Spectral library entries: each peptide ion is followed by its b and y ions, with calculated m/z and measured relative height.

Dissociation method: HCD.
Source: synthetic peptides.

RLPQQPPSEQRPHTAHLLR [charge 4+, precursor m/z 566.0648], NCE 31
    [175.119] 7 y1+
    [184.126] 3 b3++
    [248.156] 24 b4++
    [269.677] 3 y4++
    [270.192] 20 b2+
    [312.185] 7 b5++
    [355.719] 2 y6++
    [360.711] 1 b6++
    [367.245] 2 b3+
    [401.287] 2 y3+
    [410.239] 1 y10+++
    [482.264] 2 y12+++
    [495.304] 41 b4+
    [514.615] 9 y13+++
    [538.346] 5 y4+
    [546.966] 63 y14+++
    [609.383] 2 y5+
    [614.855] 8 y10++
    [623.362] 49 b5+
    [679.376] 3 y11++
    [722.892] 19 y12++
    [771.418] 92 y13++
    [776.411] 2 b13++
    [819.945] 100 y14++
    [862.453] 2 b15++
    [883.974] 3 y15++
    [944.542] 2 y8+

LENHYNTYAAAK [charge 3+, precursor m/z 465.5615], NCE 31
    [147.113] 89 y1+
    [218.150] 67 y2+
    [243.134] 36 b2+
    [247.622] 6 b4++
    [262.147] 7 y5++
    [289.187] 49 y3+
    [360.224] 100 y4+
    [436.698] 10 b7++
    [451.224] 9 y8++
    [494.236] 20 b4+
    [519.754] 45 y9++
    [523.287] 56 y5+
    [576.775] 45 y10++
    [624.335] 29 y6+
    [641.297] 85 y11++
    [738.378] 39 y7+
    [771.342] 16 b6+
    [872.390] 18 b7+
    [901.441] 40 y8+

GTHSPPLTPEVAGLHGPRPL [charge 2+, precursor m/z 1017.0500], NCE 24
    [296.135] 13 b3+
    [383.167] 49 b4+
    [539.330] 7 y5+
    [676.389] 4 y6+
    [690.357] 3 b7+
    [791.405] 14 b8+
    [825.970] 100 y16++
    [869.486] 20 y17++
    [917.532] 4 y9+
    [938.015] 14 y18++
    [1187.605] 4 b12+
    [1242.695] 29 y12+
    [1343.743] 7 y13+
    [1357.711] 3 b14+
    [1553.880] 9 y15+
    [1650.933] 32 y16+
    [1737.965] 5 y17+

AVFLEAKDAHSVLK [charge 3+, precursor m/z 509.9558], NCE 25
    [147.113] 2 y1+
    [171.113] 14 b2+
    [260.197] 1 y2+
    [292.182] 1 y5++
    [318.181] 4 b3+
    [327.700] 6 y6++
    [359.265] 1 y3+
    [385.214] 1 y7++
    [431.265] 1 b4+
    [446.297] 2 y4+
    [449.261] 1 y8++
    [484.780] 5 y9++
    [541.785] 1 b10++
    [549.301] 10 y10++
    [560.308] 1 b5+
    [583.356] 1 y5+
    [585.301] 1 b11++
    [605.843] 19 y11++
    [631.345] 1 b6+
    [634.835] 1 b12++
    [654.393] 1 y6+
    [679.377] 100 y12++
    [691.377] 1 b13++
    [728.912] 4 y13++
    [769.420] 2 y7+
    [874.467] 2 b8+
    [897.515] 1 y8+
    [945.504] 1 b9+
    [968.552] 1 y9+
    [1097.595] 1 y10+